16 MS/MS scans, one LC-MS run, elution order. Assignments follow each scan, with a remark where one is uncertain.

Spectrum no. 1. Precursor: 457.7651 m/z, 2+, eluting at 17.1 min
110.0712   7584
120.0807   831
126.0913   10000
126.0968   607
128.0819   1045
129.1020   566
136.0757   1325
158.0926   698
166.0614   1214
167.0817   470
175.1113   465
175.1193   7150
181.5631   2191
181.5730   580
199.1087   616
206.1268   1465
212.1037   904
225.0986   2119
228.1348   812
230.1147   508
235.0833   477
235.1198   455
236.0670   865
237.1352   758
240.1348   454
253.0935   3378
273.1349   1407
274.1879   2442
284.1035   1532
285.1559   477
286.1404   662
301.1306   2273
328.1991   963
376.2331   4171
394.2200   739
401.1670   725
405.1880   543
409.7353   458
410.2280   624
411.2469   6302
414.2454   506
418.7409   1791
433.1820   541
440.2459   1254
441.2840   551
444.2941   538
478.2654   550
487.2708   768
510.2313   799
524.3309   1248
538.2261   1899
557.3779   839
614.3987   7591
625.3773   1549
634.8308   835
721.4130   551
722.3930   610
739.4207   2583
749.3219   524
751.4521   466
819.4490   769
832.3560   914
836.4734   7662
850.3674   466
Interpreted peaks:
y1	175.1193
y3	444.2941
y4	557.3779
y5	614.3987
y6	751.4521
y6++	376.2331
b2	301.1306
y1-NH3	158.0926
y2-NH3	328.1991
b6-H2O	722.3930
a2	273.1349
immonium H	110.0712
immonium K(ac)-NH3	126.0913
immonium Y	136.0757
Ranking:
#1 YHGLVK[Acetyl]R (prob. 0.90)

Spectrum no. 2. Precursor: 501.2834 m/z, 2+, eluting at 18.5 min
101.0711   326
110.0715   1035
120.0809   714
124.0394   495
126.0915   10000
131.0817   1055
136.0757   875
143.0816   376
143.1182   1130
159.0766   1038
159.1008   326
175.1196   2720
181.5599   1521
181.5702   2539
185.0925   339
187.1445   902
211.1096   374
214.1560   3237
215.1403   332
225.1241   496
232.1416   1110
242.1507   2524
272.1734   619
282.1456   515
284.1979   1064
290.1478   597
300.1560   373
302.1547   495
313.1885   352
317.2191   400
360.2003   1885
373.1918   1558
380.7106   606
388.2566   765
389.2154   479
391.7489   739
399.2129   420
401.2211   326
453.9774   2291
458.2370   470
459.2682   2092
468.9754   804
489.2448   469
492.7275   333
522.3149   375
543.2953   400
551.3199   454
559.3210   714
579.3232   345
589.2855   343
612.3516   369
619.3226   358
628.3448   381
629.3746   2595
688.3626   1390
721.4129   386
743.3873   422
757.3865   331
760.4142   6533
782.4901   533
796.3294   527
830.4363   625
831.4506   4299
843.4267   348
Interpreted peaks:
y1	175.1196
y4	459.2682
y6	629.3746
y8	831.4506
b2	302.1547
b3	373.1918
b5	543.2953
y6-NH3	612.3516
a1	143.1182
internal AAV	242.1507
immonium K(ac)-NH3	126.0915
Ranking:
#1 K[Acetyl]MAAVGINR (prob. 0.50)
#2 anything else (prob. 0.50)

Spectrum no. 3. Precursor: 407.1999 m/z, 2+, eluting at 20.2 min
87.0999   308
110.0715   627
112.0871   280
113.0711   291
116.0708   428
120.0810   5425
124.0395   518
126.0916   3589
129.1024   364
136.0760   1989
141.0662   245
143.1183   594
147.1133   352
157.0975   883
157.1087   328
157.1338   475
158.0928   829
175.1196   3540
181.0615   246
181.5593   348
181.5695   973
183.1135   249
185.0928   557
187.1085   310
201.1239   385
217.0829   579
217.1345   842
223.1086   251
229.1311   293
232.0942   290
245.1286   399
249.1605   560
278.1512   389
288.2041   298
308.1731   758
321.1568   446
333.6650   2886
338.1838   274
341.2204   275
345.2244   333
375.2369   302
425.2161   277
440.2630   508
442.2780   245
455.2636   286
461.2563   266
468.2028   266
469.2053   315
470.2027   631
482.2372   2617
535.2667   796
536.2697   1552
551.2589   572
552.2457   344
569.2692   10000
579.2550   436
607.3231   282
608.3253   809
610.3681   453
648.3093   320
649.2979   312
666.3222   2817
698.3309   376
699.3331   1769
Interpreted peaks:
y1	175.1196
y2	338.1838
y3	425.2161
y4	482.2372
y5	569.2692
y6	666.3222
y6++	333.6650
b2	245.1286
y1-H2O	157.1087
y1-NH3	158.0928
y2-NH3	321.1568
y5-H2O	551.2589
y5-NH3	552.2457
y6-H2O	648.3093
y6-NH3	649.2979
a2	217.1345
internal PS-CO	157.0975
internal PS	185.0928
internal SGS	232.0942
immonium R-NH3	112.0871
immonium F	120.0810
immonium Y	136.0760
Ranking:
#1 FPSGSYR (prob. 0.98)

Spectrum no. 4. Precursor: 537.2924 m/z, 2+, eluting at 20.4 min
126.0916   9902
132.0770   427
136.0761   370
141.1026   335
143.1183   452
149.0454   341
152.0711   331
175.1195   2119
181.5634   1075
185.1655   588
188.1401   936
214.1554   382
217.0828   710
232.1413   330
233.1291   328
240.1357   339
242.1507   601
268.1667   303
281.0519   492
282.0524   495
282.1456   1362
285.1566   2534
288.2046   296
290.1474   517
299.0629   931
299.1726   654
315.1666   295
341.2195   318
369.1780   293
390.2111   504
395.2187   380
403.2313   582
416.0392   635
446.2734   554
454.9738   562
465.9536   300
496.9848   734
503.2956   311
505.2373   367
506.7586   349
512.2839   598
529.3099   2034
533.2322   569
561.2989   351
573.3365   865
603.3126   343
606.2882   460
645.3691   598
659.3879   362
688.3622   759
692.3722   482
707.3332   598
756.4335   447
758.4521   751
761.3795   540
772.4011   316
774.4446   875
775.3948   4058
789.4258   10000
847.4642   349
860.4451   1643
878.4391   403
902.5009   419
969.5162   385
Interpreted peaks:
y1	175.1195
y2	288.2046
y4	446.2734
y5	503.2956
b3	299.1726
b3-NH3	282.1456
immonium K(ac)-NH3	126.0916
immonium K(ac)	143.1183
Ranking:
#1 GK[Acetyl]ANSAGSALR (prob. 0.25)
#2 [Acetyl]-GKANSAGSALR (prob. 0.15)
#3 anything else (prob. 0.60)
Localization is not certain.

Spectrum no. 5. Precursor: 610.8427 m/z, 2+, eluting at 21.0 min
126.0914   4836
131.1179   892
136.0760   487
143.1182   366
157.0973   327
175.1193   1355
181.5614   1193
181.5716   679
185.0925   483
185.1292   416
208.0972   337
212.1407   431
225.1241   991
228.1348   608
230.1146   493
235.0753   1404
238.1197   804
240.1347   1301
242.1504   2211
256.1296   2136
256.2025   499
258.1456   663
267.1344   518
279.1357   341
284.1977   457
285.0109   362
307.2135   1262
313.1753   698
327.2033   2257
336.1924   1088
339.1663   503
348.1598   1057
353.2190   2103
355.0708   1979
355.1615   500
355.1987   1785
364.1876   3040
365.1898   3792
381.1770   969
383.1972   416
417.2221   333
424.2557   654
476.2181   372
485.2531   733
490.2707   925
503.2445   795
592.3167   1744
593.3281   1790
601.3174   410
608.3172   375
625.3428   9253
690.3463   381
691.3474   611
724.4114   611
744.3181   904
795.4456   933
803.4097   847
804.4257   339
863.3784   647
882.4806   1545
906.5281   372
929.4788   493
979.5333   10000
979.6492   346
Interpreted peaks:
y1	175.1193
y5	625.3428
y5++	313.1753
y6	724.4114
y7	795.4456
y8	882.4806
y9	979.5333
y9++	490.2707
b2	242.1504
y5-NH3	608.3172
b2-NH3	225.1241
internal PSA-H2O	238.1197
internal SAV-H2O	240.1347
internal PSA	256.1296
internal SAV	258.1456
internal PSAV	355.1987
Ranking:
#1 IQPSAVPPQQR (prob. 0.95)

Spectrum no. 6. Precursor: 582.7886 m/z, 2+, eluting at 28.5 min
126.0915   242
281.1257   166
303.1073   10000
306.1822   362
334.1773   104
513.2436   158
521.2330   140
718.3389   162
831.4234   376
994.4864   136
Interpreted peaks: no assignments
Ranking: not identified

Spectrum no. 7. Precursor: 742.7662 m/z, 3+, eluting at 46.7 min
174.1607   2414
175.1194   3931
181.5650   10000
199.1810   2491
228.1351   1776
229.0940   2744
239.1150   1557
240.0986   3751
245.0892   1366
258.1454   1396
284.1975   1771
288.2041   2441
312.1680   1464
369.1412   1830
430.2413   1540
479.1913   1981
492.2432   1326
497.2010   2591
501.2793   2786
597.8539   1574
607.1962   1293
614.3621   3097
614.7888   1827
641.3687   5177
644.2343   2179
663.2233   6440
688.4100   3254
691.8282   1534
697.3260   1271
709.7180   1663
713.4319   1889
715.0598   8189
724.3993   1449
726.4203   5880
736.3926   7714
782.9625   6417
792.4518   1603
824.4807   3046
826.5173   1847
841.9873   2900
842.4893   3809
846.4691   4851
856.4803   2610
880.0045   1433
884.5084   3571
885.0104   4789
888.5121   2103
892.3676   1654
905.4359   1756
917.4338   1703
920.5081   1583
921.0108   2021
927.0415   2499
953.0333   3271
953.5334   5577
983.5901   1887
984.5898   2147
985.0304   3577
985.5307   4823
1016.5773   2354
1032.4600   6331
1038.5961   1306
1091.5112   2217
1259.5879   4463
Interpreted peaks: no assignments
Ranking: no confident match

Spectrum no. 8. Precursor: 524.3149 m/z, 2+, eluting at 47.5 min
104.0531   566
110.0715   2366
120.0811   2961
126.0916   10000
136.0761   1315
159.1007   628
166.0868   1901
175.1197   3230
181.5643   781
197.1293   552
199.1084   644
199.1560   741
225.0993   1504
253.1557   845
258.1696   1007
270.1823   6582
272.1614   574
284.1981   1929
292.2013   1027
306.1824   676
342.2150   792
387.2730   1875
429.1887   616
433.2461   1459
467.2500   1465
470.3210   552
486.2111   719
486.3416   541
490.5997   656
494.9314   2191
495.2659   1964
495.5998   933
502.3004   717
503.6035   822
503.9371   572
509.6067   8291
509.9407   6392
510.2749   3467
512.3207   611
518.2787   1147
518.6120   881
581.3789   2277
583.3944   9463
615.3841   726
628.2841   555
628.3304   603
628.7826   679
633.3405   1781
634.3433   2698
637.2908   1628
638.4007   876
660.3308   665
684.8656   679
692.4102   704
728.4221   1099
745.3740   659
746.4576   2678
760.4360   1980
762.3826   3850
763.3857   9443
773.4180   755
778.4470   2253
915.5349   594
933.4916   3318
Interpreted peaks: no assignments
Ranking: unidentified

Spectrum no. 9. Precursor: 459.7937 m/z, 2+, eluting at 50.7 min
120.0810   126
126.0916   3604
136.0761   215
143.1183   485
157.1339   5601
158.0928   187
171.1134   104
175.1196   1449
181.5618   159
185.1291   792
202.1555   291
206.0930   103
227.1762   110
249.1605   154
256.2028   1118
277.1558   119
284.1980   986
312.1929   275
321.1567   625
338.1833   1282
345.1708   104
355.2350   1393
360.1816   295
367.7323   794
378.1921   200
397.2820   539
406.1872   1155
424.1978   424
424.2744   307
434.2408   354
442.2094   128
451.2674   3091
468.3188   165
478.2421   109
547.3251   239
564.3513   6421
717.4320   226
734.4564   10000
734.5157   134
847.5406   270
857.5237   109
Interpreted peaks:
y1	175.1196
y2	338.1833
y3	451.2674
y4	564.3513
y5	734.4564
y5++	367.7323
y6	847.5406
y6++	424.2744
b2	185.1291
b3	355.2350
b4	468.3188
y1-NH3	158.0928
y2-NH3	321.1567
y3-NH3	434.2408
y4-NH3	547.3251
y5-NH3	717.4320
a2	157.1339
internal LL	227.1762
internal LY-CO	249.1605
internal IK[Acetyl]-CO	256.2028
internal LY	277.1558
internal IK[Acetyl]	284.1980
internal IK[Acetyl]L	397.2820
immonium K(ac)-NH3	126.0916
immonium Y	136.0761
immonium K(ac)	143.1183
Ranking:
#1 AIK[Acetyl]LLYR (prob. 0.98)

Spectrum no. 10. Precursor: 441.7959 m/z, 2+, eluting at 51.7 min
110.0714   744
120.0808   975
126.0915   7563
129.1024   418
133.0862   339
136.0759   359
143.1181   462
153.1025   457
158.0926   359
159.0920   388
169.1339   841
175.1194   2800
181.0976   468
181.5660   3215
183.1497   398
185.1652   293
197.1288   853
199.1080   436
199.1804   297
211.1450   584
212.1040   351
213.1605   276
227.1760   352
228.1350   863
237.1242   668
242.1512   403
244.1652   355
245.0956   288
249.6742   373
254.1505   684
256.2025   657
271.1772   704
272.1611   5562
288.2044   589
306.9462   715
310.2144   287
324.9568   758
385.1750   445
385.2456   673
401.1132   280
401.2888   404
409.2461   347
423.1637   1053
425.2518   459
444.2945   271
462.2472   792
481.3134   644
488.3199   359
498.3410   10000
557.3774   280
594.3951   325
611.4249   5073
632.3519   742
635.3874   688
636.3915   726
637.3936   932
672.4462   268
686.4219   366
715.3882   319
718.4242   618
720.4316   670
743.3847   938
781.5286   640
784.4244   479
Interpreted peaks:
y1	175.1194
y2	288.2044
y3	401.2888
y4	498.3410
y4++	249.6742
y5	611.4249
y6	781.5286
b2	272.1611
b3	385.2456
y1-NH3	158.0926
y2-NH3	271.1772
y4-NH3	481.3134
y5-NH3	594.3951
b2-H2O	254.1505
a2	244.1652
internal IP-CO	183.1497
internal IL-CO	199.1804
internal IP	211.1450
internal IL	227.1760
immonium K(ac)-NH3	126.0915
immonium K(ac)	143.1181
Ranking:
#1 TK[Acetyl]IPILR (prob. 0.95)

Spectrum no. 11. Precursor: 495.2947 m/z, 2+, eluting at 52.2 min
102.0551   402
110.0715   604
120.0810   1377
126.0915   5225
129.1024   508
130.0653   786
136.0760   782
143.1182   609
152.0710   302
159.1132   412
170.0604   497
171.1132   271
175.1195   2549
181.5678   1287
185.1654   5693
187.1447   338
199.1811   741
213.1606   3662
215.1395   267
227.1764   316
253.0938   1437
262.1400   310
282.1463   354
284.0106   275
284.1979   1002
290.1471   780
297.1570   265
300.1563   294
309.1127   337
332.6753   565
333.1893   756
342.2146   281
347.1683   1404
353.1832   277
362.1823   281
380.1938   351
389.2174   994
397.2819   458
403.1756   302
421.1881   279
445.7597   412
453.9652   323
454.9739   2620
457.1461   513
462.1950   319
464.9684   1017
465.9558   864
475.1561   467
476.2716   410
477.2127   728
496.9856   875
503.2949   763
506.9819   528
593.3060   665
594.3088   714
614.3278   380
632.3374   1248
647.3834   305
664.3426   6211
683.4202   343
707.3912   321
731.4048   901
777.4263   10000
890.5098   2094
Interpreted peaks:
y1	175.1195
y2	290.1471
y3	347.1683
y5	664.3426
y5++	332.6753
y6	777.4263
y6++	389.2174
y7	890.5098
y7++	445.7597
b2	213.1606
y4-NH3	477.2127
b6-NH3	683.4202
b6-NH3++	342.2146
a2	185.1654
internal LL-CO	199.1811
internal LL	227.1764
internal LK[Acetyl]	284.1979
internal LLK[Acetyl]	397.2819
immonium F	120.0810
immonium K(ac)-NH3	126.0915
immonium K(ac)	143.1182
Ranking:
#1 VLLK[Acetyl]FGDR (prob. 0.85)
#2 anything else (prob. 0.15)

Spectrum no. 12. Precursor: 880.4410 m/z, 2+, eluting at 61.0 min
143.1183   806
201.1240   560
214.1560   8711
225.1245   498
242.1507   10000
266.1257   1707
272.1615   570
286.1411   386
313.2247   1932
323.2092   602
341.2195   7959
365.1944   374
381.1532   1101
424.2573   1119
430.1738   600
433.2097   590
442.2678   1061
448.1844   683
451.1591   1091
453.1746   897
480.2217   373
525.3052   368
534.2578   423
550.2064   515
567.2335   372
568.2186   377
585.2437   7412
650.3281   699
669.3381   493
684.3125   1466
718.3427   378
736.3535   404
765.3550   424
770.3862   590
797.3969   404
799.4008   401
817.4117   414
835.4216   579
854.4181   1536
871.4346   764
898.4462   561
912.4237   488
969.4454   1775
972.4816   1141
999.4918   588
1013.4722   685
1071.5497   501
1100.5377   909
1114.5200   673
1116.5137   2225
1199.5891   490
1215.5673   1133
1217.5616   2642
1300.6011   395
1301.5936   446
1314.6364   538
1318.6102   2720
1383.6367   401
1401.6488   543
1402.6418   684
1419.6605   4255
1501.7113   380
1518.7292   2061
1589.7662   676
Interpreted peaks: no assignments
Ranking: no reliable match

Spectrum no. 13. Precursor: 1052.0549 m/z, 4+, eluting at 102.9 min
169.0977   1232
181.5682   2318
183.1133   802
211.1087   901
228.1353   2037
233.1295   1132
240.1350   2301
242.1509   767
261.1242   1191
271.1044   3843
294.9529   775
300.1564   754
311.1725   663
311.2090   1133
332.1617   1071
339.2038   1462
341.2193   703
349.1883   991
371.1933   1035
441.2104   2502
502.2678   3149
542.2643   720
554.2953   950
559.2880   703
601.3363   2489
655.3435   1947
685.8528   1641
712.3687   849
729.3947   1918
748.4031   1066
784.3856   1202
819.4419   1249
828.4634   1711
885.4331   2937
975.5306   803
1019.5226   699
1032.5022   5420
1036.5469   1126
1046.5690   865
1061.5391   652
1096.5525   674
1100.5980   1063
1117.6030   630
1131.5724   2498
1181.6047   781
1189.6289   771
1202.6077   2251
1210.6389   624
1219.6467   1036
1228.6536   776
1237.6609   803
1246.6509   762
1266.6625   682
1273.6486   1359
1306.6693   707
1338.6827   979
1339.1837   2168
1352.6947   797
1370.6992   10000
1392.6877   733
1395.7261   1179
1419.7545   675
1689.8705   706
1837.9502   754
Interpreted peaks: no assignments
Ranking: none found

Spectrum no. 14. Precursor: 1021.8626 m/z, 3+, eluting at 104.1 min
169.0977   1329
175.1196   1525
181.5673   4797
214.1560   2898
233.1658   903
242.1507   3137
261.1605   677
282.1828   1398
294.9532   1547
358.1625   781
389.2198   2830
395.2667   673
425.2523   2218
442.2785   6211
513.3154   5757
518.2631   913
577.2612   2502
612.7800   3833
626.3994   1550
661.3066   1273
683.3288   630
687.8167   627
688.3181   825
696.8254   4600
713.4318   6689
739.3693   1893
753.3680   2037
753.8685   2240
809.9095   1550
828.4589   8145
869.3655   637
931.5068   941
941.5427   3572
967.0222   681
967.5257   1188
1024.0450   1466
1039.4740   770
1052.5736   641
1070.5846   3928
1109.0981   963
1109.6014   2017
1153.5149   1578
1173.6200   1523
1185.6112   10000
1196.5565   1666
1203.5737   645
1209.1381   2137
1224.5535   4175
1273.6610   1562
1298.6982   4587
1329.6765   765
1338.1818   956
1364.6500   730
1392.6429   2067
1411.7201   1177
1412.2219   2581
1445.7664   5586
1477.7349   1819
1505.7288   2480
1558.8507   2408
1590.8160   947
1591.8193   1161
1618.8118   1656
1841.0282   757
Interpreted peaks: no assignments
Ranking: no reliable match

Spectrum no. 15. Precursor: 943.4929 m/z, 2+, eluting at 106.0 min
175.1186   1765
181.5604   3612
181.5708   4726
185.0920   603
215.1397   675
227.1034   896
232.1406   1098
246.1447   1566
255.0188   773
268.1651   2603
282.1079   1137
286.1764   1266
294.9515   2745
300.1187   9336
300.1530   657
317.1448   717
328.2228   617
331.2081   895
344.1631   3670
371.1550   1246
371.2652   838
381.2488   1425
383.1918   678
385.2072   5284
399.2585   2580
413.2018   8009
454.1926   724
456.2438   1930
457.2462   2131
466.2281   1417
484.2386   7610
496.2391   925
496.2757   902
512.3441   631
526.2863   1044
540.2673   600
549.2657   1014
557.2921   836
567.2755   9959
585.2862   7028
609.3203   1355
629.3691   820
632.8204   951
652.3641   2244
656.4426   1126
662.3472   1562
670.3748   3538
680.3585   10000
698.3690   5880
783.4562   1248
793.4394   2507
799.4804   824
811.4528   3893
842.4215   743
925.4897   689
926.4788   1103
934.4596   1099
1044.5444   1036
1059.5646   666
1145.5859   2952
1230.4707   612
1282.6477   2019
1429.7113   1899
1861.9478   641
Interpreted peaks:
y1	175.1186
y8	1044.5444
y9	1145.5859
y10	1282.6477
y11	1429.7113
b2	344.1631
b3	457.2462
b6	842.4215
y10-H2O++	632.8204
Ranking:
#1 [Acetyl]-MK[Acetyl]IFHTVEEVVQWR (prob. 0.55)
#2 anything else (prob. 0.45)

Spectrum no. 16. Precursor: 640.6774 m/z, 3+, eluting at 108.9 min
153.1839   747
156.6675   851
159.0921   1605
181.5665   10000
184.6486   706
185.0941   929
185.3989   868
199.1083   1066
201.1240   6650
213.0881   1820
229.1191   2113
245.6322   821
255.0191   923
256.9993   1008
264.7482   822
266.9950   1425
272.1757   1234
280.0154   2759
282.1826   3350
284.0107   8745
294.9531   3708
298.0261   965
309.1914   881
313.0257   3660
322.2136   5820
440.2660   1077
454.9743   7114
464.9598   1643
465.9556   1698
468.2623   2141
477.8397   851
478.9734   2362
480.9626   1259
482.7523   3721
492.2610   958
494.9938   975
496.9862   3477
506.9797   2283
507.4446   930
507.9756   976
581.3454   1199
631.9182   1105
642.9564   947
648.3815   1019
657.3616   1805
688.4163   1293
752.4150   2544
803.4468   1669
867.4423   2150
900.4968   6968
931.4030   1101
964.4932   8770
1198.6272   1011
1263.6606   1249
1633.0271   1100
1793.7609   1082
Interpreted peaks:
y3	492.2610
y5	752.4150
y6	867.4423
y7	964.4932
y7++	482.7523
y9	1263.6606
b2	229.1191
b6	657.3616
y5-CH4SO	688.4163
y6-CH4SO	803.4468
y7-CH4SO	900.4968
a2	201.1240
internal PAL	282.1826
internal PALW	468.2623
internal PALWI	581.3454
immonium W	159.0921
Ranking:
#1 DLFPALWIPDLFM[Oxidation]K[Acetyl]R (prob. 0.90)

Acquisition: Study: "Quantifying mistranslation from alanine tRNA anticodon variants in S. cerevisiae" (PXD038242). Taxon: Saccharomyces cerevisiae. Sample conditions: material: cells; medium: medium lacking leucine and uracil. Cleaved with trypsin. Instrument: Orbitrap Eclipse; fragmentation: HCD.